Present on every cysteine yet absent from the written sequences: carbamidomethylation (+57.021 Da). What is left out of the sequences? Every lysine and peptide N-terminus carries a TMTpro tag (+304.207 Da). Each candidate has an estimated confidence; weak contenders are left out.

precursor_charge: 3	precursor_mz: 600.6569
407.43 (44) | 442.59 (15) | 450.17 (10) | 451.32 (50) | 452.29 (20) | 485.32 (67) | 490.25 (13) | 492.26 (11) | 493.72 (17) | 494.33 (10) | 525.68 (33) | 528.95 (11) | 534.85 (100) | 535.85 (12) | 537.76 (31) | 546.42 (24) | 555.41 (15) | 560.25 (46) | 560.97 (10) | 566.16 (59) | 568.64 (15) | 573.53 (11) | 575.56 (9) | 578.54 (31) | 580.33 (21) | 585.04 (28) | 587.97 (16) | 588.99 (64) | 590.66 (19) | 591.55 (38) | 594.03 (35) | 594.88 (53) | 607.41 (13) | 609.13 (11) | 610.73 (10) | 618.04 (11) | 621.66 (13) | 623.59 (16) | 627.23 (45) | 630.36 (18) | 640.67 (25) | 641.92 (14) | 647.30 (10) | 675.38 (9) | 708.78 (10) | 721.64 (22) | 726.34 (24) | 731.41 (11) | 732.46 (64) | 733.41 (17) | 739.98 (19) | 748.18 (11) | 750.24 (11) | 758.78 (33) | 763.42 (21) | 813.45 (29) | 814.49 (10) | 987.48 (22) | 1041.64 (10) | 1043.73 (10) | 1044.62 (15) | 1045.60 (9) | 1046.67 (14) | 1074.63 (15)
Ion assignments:
451.32 → y_1
566.16 → y_2
726.34 → y_3
813.45 → y_4
407.43 → y_4++
534.85 → y_7++
732.46 → b_3
987.48 → b_6
494.33 → b_6++
1074.63 → b_7
537.76 → b_7++
618.04 → b_8++
675.38 → b_9++
485.32 → b_6-H2O++
528.95 → b_7-H2O++
594.88 → precursor-H2O+++
452.29 → y_1 isotope
733.41 → b_3 isotope
814.49 → y_4 isotope
Matches:
1. WIQPSASCDK, almost certain, 99%
Chemical formula: C67[13C]14H128N16[15N]4O23S
Precursor error: -2.5 ppm
Explained intensity: 43%
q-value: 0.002
Protein: Inner nuclear membrane protein Man1 (LEMD3, Q9Y2U8)
Residues: 747-756
Protein's organism: Homo sapiens

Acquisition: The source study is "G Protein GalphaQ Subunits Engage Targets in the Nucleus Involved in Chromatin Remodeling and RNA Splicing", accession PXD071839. In terms of species, the sample is from Homo sapiens. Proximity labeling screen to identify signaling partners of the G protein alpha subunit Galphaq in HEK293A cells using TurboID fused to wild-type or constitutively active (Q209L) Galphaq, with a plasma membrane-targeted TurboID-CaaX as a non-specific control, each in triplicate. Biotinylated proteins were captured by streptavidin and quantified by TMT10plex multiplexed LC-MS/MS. Biotin labeling (500 µM, 1 h), streptavidin pulldown, on-bead trypsin digestion, TMT10plex labeling, high-pH reversed-phase fractionation into 8 fractions; nano-LC C18 on Orbitrap Fusion with multinotch SPS-MS3; Proteome Discoverer 2.4. The digesting enzyme was trypsin. The measurements used Orbitrap Fusion as the mass spectrometer and CID for fragmentation. Fragment m/z values are accurate only to about 0.5.